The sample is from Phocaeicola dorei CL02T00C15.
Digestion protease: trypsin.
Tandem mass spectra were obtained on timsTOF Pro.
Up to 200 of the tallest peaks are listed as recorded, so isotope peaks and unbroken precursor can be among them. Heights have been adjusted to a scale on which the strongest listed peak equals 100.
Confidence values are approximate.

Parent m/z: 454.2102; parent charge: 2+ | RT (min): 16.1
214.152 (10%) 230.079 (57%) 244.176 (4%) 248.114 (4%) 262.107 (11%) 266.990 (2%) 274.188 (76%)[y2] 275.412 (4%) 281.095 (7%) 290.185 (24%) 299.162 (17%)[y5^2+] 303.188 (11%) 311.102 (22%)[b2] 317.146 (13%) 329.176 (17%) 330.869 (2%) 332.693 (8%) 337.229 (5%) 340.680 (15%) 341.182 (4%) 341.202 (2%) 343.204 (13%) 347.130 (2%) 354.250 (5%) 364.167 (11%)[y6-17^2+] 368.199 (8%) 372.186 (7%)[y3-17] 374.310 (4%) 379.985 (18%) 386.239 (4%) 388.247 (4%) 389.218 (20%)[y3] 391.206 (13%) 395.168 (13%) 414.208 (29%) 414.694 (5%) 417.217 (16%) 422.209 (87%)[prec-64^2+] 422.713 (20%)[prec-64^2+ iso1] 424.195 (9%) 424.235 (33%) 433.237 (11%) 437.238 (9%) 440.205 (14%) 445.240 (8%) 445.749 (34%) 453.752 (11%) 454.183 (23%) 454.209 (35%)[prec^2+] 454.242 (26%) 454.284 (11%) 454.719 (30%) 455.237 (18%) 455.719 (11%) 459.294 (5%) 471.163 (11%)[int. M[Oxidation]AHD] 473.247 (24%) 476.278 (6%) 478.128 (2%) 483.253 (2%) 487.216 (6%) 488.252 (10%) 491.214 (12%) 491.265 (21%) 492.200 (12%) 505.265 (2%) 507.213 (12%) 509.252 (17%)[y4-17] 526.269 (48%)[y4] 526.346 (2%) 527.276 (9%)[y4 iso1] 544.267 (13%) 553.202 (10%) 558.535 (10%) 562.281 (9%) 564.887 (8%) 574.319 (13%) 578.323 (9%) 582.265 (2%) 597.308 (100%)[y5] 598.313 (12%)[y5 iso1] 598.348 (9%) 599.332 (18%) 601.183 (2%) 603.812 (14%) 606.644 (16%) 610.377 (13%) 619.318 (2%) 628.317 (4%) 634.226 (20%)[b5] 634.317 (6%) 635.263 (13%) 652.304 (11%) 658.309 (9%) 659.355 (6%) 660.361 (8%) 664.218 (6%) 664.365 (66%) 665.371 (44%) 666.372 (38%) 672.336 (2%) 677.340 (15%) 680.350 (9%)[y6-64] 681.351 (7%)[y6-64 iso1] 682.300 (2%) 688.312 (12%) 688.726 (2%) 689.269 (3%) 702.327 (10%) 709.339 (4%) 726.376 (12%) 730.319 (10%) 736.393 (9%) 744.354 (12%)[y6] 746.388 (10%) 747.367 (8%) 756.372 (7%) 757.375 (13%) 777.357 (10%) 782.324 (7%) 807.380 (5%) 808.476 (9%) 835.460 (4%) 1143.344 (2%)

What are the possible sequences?
YM[Oxidation]AHDVR
Probability: 99%

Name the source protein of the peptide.
Fumarate hydratase class I (FSA04_08550, A0A5C6L9Y1), residues 293 to 299 (other genes whose proteins hold it: 1).

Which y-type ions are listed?
y2, y3, y4, y5 and y6.

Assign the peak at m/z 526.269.
Ion: y4. m/z: 526.269. Corresponds to the last 4 residues (HDVR), charge 1+.

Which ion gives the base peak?
At m/z 597.308: y5, corresponding to the last 5 residues (AHDVR), charge 1+.